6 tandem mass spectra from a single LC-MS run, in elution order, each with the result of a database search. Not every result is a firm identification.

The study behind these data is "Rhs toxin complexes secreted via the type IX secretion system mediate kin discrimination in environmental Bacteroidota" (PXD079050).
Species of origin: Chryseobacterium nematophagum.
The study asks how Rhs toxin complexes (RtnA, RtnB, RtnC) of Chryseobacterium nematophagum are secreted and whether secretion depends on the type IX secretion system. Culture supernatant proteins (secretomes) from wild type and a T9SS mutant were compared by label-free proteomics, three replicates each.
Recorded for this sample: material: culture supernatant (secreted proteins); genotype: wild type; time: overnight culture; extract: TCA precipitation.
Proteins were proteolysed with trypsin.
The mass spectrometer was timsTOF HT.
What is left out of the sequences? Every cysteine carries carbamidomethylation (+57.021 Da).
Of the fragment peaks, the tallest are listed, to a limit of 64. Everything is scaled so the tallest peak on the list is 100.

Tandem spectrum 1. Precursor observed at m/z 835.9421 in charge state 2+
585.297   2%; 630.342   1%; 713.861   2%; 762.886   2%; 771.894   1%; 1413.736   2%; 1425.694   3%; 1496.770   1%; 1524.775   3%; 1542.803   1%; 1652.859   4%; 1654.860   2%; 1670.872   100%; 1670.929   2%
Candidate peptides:
  KQ[+0.9840]TGTISQQLHSDVK [0.90]
Marked peaks: y5 at 585.30, b6 at 630.34, b14++ at 762.89, y14++ at 771.89, y13 at 1413.74, b13 at 1425.69, a14 at 1496.77, b14 at 1524.78, y14 at 1542.80, precursor at 1670.87

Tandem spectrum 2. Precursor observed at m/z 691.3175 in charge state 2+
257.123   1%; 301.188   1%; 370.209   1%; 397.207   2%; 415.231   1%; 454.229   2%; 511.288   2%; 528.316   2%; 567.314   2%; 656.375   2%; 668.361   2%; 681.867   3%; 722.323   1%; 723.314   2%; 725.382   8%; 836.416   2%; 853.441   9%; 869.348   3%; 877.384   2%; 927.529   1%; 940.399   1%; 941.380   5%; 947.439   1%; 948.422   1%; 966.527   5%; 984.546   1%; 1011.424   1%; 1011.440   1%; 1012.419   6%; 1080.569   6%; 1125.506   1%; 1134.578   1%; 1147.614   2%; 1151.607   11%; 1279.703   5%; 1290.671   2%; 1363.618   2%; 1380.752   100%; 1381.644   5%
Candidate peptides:
  ANALAAM[+15.9949]N[+0.9840]NSMTR [0.35]
  ANALAAM[+15.9949]NN[+0.9840]SMTR [0.25]
Marked peaks (best match): b3 at 257.12, b4 at 370.21, y6 at 723.31, y8-CH4SO at 877.38, y8 at 941.38, y9-CH4SO at 948.42, y9 at 1012.42, y10 at 1125.51

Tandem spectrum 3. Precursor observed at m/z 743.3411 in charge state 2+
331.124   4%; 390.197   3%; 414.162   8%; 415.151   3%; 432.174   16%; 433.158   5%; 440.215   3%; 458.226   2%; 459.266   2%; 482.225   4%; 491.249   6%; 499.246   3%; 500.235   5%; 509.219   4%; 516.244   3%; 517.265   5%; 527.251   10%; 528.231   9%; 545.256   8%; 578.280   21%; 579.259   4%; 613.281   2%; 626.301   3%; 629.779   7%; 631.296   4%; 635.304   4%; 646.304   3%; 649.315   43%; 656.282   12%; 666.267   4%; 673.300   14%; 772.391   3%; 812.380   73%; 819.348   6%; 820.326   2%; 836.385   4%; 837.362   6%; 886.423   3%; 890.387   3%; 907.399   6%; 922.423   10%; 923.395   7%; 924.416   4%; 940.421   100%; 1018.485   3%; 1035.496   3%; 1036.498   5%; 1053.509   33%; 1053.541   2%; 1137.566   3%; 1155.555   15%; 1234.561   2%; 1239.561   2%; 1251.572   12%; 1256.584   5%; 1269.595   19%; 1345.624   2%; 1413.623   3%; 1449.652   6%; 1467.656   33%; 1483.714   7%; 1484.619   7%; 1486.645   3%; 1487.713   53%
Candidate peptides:
  SENTLQ[+0.9840]YASTNEK [0.25]
  SENTLQYASTNEK isolated at M+1 [0.05]
  SEN[+0.9840]TLQYASTNEK [0.05]
Marked peaks (best match): b3 at 331.12, y3 at 390.20, b4-H2O at 414.16, b4-NH3 at 415.15, b4 at 432.17, internal-ENTL at 458.23, y4 at 491.25, a5 at 517.27, b5-H2O at 527.25, b5-NH3 at 528.23, b5 at 545.26, y5 at 578.28, y11-H2O++ at 626.30, y11++ at 635.30, y6 at 649.32, b6-H2O at 656.28, y7 at 812.38, b7-H2O at 819.35, b7 at 837.36, b8-H2O at 890.39, y9-H2O at 1036.50, y10 at 1155.56, y11-H2O at 1251.57, y11 at 1269.60

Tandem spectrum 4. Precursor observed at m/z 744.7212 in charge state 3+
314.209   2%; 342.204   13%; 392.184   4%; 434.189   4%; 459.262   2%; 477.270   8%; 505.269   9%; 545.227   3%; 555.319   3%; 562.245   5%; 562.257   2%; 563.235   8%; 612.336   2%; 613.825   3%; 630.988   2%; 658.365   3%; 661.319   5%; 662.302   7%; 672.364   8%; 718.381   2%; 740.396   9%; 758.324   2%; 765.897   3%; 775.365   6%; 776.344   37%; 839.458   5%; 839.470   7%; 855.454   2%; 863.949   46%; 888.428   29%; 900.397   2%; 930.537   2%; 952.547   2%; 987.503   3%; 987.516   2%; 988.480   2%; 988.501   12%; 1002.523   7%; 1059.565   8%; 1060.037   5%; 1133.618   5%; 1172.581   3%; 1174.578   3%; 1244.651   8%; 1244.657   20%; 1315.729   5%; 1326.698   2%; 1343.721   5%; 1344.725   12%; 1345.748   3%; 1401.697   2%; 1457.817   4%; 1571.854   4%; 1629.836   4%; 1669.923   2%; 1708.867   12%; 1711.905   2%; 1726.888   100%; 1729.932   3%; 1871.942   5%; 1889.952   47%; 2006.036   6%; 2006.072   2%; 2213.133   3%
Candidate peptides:
  LDIYPTKVEGQVINVEGN[+0.9840]DK [0.90]
Marked peaks: a3 at 314.21, b3 at 342.20, internal-DIY at 392.18, y4 at 434.19, a4 at 477.27, b4 at 505.27, y5-H2O at 545.23, internal-PTKVE at 555.32, y5 at 563.24, internal-PTKVEG at 612.34, b11-H2O++ at 613.83, y17+++ at 630.99, y6 at 662.30, b12++ at 672.36, y7-H2O at 758.32, y7 at 776.34, y16-H2O++ at 855.45, b8 at 930.54, y9 at 988.50, y18++ at 1002.52, b9 at 1059.57, y19++ at 1060.04, b11 at 1244.65, a12 at 1315.73, b12-NH3 at 1326.70, b12 at 1343.72, y13 at 1401.70, b15 at 1669.92

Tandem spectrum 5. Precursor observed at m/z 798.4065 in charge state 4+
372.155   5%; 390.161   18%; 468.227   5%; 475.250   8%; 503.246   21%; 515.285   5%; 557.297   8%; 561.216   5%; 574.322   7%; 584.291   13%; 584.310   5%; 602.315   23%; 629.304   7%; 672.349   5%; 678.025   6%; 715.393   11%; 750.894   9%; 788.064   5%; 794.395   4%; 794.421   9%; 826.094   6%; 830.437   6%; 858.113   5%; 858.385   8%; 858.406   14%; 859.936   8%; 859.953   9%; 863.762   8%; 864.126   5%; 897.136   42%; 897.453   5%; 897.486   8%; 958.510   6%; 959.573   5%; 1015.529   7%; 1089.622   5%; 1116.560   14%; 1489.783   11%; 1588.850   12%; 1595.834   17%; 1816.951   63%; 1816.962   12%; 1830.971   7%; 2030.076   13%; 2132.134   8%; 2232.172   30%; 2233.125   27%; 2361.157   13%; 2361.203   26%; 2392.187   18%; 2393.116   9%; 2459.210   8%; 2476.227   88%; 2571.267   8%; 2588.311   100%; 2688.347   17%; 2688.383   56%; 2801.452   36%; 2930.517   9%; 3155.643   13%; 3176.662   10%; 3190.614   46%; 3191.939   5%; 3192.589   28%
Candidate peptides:
  SSSQIVLN[+0.9840]ETTNVVEVFIDKKPMPCPTR [0.80]
  SSSQIVLNETTNVVEVFIDKKPMPCPTR isolated at M+1 [0.05]
Marked peaks (best match): b4-H2O at 372.16, b4 at 390.16, a5 at 475.25, b5 at 503.25, a6 at 574.32, b6-H2O at 584.31, b6 at 602.32, b7 at 715.39, y21+++ at 826.09, b8 at 830.44, y7 at 858.41, y22+++ at 863.76, y16++ at 958.51, y17++ at 1015.53, y19++ at 1116.56, y12 at 1489.78, y13 at 1588.85, y15 at 1816.95, y17 at 2030.08, y19 at 2232.17, y20 at 2361.20, y21-NH3 at 2459.21, y21 at 2476.23, y22-H2O at 2571.27, y23 at 2688.38, y24 at 2801.45, precursor at 3190.61

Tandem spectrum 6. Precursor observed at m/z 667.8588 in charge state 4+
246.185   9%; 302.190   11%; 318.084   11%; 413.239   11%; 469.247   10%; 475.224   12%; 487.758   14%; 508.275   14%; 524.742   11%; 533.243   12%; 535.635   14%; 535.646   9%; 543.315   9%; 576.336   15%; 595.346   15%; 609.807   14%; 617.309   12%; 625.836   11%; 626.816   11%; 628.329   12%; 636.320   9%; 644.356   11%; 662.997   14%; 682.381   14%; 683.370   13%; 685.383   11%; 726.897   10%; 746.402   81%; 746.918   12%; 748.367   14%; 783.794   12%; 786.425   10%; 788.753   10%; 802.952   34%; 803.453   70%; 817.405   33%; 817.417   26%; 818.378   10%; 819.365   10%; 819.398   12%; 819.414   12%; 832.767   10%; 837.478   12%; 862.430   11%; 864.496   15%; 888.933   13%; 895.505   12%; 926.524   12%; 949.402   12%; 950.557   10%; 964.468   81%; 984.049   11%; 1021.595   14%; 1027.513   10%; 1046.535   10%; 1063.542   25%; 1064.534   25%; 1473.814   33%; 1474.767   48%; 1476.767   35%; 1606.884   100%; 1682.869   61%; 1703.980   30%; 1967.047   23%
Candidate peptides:
  KAVNTSTDFVIQLDNAIKNSYVVK isolated at M+1 [0.65]
  KAVNTSTDFVIQ[+0.9840]LDNAIKNSYVVK [0.20]
Marked peaks (best match): y2 at 246.19, y14+++ at 535.64, y5 at 595.35, y11++ at 625.84, y12++ at 682.38, y13++ at 746.40, y14++ at 802.95, y14++ M+1 at 803.45, b8 at 817.41, y7 at 837.48, y8 at 950.56, b9 at 964.47, y9 at 1021.60, b10-NH3 at 1046.54, b10 at 1063.54, y13-H2O at 1473.81, y13-NH3 at 1474.77, y15 at 1703.98